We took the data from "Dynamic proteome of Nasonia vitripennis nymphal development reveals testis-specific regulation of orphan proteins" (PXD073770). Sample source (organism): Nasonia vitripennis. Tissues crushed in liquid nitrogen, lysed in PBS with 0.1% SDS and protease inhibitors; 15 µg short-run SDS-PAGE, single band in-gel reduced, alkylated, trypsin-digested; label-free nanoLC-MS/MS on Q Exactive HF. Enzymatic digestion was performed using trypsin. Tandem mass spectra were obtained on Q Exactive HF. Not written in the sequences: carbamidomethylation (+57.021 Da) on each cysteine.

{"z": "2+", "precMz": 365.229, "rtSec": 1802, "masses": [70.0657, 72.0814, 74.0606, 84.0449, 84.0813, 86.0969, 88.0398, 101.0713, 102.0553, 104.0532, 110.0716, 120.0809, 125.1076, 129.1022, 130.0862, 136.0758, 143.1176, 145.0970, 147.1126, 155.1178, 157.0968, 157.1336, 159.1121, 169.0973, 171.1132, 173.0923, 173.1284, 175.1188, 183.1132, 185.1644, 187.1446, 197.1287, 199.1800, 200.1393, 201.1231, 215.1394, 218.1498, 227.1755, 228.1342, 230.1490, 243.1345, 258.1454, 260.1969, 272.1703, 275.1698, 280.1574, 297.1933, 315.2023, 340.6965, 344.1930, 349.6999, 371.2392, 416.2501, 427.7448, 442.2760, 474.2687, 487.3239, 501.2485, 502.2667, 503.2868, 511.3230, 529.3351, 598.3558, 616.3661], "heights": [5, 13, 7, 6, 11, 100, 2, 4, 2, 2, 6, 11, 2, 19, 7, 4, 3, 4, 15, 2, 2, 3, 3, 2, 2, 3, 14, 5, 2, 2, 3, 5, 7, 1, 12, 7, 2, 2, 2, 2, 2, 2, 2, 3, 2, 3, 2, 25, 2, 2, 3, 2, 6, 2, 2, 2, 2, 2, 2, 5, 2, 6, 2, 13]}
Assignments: 70.0657 -> imm(P); 74.0606 -> imm(T); 84.0813 -> imm(K-NH3); 86.0969 -> imm(L/I); 129.1022 -> y1-H2O; 130.0862 -> y1-NH3; 147.1126 -> y1; 169.0973 -> internal PA; 173.1284 -> a2; 183.1132 -> b2-H2O; 187.1446 -> internal LT-CO; 197.1287 -> internal LT-H2O; 200.1393 -> y2-H2O; 201.1231 -> b2; 215.1394 -> internal LT; 218.1498 -> y2; 297.1933 -> y3-H2O; 315.2023 -> y3; 416.2501 -> y4; 511.3230 -> y5-H2O; 529.3351 -> y5; 598.3558 -> y6-H2O; 616.3661 -> y6
Sequence: LSLTPAK
Confidence: 99%
Lower-ranked matches: none in contention
Formula: C33H60N8O10 | Calculated mass: 728.4432 Da | Cleavages seen: 6 of 6 | From protein: Delta-1-pyrroline-5-carboxylate synthase (100120123, A0A7M7J0B5) | Residues: 419-425 | Organism: Nasonia vitripennis | Neutral mass: 728.443 Da